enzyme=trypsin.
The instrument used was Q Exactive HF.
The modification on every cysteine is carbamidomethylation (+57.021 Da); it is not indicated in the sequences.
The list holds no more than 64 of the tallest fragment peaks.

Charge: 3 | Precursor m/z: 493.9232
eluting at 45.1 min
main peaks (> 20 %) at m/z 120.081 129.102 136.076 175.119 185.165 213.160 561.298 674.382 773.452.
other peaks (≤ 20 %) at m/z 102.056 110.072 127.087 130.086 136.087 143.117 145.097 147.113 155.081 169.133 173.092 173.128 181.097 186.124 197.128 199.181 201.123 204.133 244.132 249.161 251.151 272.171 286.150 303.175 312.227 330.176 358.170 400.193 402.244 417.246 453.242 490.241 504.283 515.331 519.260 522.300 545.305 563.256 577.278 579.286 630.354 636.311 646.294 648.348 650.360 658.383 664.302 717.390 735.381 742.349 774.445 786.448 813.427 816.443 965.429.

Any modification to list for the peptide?
Nope.

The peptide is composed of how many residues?
13 residues.

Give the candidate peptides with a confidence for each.
ARFDSSVSDIVQR [99%]

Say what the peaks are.
F immonium 120.081, y1 175.119, y2-NH3 286.150, y2 303.175, y3 402.244, b4 490.241, y4 515.331, b5 577.278, y5 630.354, a6 636.311, b6-H2O 646.294, b6 664.302, y6 717.390, y7 816.443, b9 965.429
Probable co-eluting peptide: LVVLGSGGVGK (2+, m/z 493.31): y1 147.113, y2 204.133, b2 213.160, b3 312.227, y5 417.246, y7 561.298, y8 674.382, y9 773.452